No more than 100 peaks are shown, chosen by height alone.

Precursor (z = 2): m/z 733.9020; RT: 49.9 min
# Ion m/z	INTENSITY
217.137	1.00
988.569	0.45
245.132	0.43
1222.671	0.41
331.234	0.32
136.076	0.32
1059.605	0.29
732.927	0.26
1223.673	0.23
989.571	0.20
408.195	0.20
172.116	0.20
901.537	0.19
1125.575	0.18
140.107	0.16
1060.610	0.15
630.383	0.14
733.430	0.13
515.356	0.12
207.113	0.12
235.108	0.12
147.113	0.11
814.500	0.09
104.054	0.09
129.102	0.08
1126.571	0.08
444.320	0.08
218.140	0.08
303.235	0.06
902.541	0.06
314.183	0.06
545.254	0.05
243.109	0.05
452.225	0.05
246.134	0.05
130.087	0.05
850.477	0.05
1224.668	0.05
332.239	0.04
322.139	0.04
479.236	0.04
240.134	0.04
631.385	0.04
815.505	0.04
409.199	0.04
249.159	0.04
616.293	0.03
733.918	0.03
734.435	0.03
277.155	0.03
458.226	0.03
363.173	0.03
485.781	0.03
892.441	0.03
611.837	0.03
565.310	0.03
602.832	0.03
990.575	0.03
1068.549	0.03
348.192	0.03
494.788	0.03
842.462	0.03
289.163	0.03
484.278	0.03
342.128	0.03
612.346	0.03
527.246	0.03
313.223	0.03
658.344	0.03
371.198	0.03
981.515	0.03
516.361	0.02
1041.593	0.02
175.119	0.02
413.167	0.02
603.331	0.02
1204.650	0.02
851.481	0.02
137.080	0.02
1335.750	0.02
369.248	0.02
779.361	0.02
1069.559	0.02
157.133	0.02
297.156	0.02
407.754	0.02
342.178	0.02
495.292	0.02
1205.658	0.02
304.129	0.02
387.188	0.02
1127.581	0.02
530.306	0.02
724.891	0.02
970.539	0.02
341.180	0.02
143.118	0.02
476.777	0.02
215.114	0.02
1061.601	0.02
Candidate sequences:
#1 MIYASSK(+56.03)DAIK(+56.03)K, probability 0.90
Monoisotopic mass: 1465.7851 Da
Cleavages seen: 11 of 11
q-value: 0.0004
Neutral mass: 1465.789 Da
Residues whose order the peaks leave open: none
Matched peaks: 147.113 (y1), 331.234 (y2), 444.320 (y3), 515.356 (y4), 630.383 (y5), 814.500 (y6), 407.754 (y6^2+), 901.537 (y7), 988.569 (y8), 494.788 (y8^2+), 1059.605 (y9), 530.306 (y9^2+), 1222.671 (y10), 611.837 (y10^2+), 1335.750 (y11), 245.132 (b2), 408.195 (b3), 479.236 (b4), 129.102 (y1-18), 130.087 (y1-17), 313.223 (y2-18), 485.781 (y8-18^2+), 1041.593 (y9-18), 1204.650 (y10-18), 602.832 (y10-18^2+), 217.137 (a2), 724.891 (precursor-18^2+), 207.113 (YA-28 internal), 235.108 (YA internal), 249.159 (IY-28 internal), 277.155 (IY internal), 304.129 (YAS-18 internal), 322.139 (YAS internal), 348.192 (IYA internal), 369.248 (AIK(+56.03) internal), 387.188 (SK(+56.03)D internal), 458.226 (SK(+56.03)DA internal), 484.278 (K(+56.03)DAI internal), 104.054 (imm. M), 136.076 (imm. Y), 137.080 (imm. Y 13C), 218.140 (a2 13C), 246.134 (b2 13C), 332.239 (y2 13C), 409.199 (b3 13C), 495.292 (y8^2+ 13C), 516.361 (y4 13C), 603.331 (y10-18^2+ 13C), 631.385 (y5 13C), 815.505 (y6 13C), 902.541 (y7 13C), 989.571 (y8 13C), 990.575 (y8 13C2), 1060.610 (y9 13C), 1205.658 (y10-18 13C), 1223.673 (y10 13C), 1224.668 (y10 13C2)

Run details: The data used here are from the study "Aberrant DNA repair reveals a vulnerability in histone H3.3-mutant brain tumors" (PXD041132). Origin (species): Homo sapiens. Recorded for this sample: strain: U2OS; material: cells (histone gel bands from total extract). Peptides were produced with trypsin as the protease. Fragmentation was carried out by HCD, with Q Exactive HF as the instrument.